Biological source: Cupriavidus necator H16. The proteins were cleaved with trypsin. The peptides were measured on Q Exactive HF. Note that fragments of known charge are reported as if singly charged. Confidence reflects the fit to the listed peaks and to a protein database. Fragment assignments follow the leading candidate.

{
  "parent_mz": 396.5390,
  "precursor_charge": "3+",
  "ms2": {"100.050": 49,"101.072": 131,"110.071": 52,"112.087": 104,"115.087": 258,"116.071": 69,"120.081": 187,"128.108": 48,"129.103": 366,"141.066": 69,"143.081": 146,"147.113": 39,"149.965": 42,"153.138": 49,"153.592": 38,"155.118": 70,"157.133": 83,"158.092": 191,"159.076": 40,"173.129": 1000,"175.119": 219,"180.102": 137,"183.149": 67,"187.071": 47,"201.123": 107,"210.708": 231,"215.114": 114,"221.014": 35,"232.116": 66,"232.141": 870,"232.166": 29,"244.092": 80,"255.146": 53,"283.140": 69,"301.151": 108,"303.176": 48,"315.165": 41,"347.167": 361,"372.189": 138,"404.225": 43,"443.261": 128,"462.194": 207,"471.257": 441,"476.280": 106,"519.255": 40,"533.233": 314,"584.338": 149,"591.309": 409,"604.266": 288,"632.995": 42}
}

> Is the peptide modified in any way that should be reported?
Negative.

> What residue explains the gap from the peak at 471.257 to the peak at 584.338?
That is a gap of 113.081, so it matches leucine or isoleucine (L/I) (residue mass 113.084).

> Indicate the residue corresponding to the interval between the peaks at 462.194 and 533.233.
Spacing 71.039 -> alanine (A), residue mass 71.037.

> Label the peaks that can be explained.
112.087,imm(R-NH3)
115.087,int. AA-CO
143.081,int. AA
158.092,y1-NH3
159.076,int. DA-CO
175.119,y1
187.071,int. DA
215.114,y2-NH3
232.141,y2
244.092,int. GDA
283.140,b3-H2O
301.151,b3
347.167,y3
372.189,b4
443.261,a5
462.194,y4
471.257,b5
533.233,y5
584.338,b6
604.266,y6

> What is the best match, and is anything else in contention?
KGDAVLAADDGR
Match confidence: 99%
Other possibilities: none

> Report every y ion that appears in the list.
y1, y2, y3, y4, y5 and y6.

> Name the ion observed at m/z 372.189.
The peak at m/z 372.189 is b4: the first 4 residues (KGDA), charge 1+.